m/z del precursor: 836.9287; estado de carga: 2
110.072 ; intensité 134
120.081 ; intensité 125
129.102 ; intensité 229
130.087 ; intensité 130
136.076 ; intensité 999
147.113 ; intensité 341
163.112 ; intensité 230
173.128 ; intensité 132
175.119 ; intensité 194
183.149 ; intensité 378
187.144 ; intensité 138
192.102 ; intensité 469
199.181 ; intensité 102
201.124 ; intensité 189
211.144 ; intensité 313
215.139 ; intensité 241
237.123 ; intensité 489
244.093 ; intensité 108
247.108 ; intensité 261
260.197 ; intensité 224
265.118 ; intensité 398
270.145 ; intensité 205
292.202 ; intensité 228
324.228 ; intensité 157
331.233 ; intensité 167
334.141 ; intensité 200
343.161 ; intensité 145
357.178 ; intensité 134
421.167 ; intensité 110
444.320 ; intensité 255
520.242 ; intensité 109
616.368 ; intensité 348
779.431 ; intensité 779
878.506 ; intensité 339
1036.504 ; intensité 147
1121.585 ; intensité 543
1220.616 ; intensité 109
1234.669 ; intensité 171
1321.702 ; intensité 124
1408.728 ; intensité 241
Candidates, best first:
- YTSSLDQVYGDLALK (confidence 99%)
Modified residues: none
Formula: C75H117N17O26
Bond coverage: 11 of 14
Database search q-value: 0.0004
Protein: Photosystem II extrinsic protein O (psbO, P11472)
Location: 102-116
Species: Synechococcus elongatus
Residues whose order the peaks leave open: Y1-T2, D6-Q7, G10-D11
Fragment matches: 136.08 (imm(Y)) | 779.43 (y7) | 1121.59 (y10) | 237.12 (a2) | 265.12 (b2) | 616.37 (y6) | 147.11 (y1) | 878.51 (y8) | 247.11 (b2-H2O) | 444.32 (y4) | 1408.73 (y13) | 129.10 (y1-H2O) | 260.20 (y2) | 334.14 (b3-H2O) | 201.12 (internal SL) | 1234.67 (y11) | 331.23 (y3) | 343.16 (internal DQV) | 357.18 (internal LDQ) | 173.13 (internal SL-CO) | 130.09 (y1-NH3) | 1321.70 (y12) | 421.17 (b4-H2O) | 244.09 (internal DQ)

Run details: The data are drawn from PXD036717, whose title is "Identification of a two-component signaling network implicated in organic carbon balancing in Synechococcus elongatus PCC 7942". Source species: Synechococcus elongatus PCC 7942 = FACHB-805. Protease used: trypsin. Instrument | Q Exactive. Fragment m/z values are singly charged equivalents where a charge could be assigned, and as recorded otherwise.